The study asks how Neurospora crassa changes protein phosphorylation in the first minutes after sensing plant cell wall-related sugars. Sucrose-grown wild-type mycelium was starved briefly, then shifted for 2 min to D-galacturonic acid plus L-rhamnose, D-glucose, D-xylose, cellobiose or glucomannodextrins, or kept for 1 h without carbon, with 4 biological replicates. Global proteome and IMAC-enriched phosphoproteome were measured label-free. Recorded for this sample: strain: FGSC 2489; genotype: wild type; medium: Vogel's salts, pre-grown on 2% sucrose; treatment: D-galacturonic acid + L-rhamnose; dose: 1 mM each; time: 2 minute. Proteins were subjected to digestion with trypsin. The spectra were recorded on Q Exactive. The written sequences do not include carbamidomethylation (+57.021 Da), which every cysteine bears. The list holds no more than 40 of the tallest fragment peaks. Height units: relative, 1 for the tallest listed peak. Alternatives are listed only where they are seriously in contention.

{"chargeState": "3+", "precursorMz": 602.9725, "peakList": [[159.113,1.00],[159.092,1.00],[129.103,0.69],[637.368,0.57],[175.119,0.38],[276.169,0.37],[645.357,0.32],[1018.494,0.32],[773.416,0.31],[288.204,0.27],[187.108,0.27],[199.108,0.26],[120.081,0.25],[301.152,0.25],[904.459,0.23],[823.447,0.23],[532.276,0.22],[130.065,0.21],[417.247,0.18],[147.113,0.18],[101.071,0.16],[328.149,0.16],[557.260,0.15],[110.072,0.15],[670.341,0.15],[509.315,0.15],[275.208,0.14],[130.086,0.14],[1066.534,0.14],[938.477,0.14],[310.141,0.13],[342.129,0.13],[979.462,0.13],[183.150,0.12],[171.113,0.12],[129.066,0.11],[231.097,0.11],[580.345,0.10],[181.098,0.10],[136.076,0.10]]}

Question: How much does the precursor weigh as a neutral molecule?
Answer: 1805.896 Da, obtained as 3 × (m/z − 1.00728).

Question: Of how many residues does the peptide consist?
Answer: 18 residues in total.

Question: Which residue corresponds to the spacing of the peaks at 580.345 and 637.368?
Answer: The two peaks differ by 57.023; this matches glycine (G), residue mass 57.021.

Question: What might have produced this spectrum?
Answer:
* IPTETGAAGADWGASFKK (confidence 99%)

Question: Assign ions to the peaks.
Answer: y1 at 147.113 | y2 at 275.208 | y5 at 580.345 | y6 at 637.368 | y7 at 823.447 | y8 at 938.477 | y10 at 1066.534 | b7 at 670.341 | y1-H2O at 129.103 | y1-NH3 at 130.086 | a2 at 183.150 | internal-TGAA at 301.152 | internal-PTE-H2O at 310.141 | internal-PTE at 328.149 | internal-PTETGA at 557.260 | F immonium at 120.081 | W immonium at 159.092

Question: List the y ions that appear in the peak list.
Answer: y1, y2, y5, y6, y7, y8 and y10.

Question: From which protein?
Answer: Uncharacterized protein (NCU04276, Q1K792), residues 52 to 69.

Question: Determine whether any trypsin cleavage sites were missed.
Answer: The missed-cleavage count is 1, with no cut after K17.